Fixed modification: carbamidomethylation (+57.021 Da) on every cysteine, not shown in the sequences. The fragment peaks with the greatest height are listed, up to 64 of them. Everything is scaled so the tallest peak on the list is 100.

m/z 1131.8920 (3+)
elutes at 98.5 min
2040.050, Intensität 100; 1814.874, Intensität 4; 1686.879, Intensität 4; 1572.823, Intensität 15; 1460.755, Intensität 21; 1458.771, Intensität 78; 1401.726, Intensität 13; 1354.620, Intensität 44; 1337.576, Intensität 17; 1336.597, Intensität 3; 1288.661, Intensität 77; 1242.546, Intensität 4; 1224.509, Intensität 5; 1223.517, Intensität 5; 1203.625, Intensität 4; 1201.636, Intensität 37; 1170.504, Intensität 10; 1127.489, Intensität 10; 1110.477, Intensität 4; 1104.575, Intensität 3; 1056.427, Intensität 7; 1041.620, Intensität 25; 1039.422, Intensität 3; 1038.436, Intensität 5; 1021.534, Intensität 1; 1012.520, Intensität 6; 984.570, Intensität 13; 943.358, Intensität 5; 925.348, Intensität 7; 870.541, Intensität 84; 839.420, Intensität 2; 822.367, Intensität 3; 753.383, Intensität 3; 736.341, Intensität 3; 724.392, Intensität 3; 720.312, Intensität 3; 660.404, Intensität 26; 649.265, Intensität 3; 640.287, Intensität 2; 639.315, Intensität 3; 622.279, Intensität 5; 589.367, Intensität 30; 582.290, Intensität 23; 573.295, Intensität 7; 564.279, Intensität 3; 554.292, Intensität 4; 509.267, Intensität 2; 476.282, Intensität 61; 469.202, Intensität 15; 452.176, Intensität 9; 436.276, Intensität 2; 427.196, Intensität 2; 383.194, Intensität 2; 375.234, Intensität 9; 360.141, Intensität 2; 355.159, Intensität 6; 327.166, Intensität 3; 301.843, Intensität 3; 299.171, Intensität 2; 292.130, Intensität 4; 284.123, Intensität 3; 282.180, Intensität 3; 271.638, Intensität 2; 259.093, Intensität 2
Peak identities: 259.093 int. EE; 282.180 int. PLA; 284.123 int. PEG; 292.130 b3; 299.171 int. LAN; 355.159 int. PEGA; 360.141 int. TEE; 375.234 y3; 469.202 int. PEGAN; 476.282 y4; 582.290 int. PEGANL; 589.367 y5; 660.404 y6; 870.541 y8; 925.348 b8-H2O; 943.358 b8; 984.570 y9; 1038.436 b9-H2O; 1127.489 b10; 1201.636 y11; 1223.517 b11-H2O; 1224.509 b11-NH3; 1288.661 y12; 1336.597 b12-H2O; 1337.576 b12-NH3; 1354.620 b12; 1458.771 y14; 2040.050 y20
Ranked matches: {"SFGYTEEELANIPEGANLGLSCGNPLAITSLR": "probable"}
PTMs: only the fixed ones
Formula: C147H233N39O51S
Calculated monoisotopic mass: 3392.6558 Da
Bonds covered: 13 of 31
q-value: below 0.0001
Protein match: Arsenite methyltransferase (SMACR_03334, A0A8S8ZKX0)
Location: 35-66
Organism: Sordaria macrospora
Measured neutral mass: 3392.654 Da
Stretches of unproven order: S1-G3, Y4-E8, L9-A10, N11-I12, P13-L18, G19-L20, C22-G23, P25-L26, S30-R32

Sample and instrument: Species of origin: Sordaria macrospora. Sample conditions: strain: R19027 (wild type); genotype: wild type; genome: PRJNA391581; material: mycelium; time: 7 days; medium: BMM liquid medium; method: trypsin digestion, pH 8. Proteins were subjected to digestion with trypsin.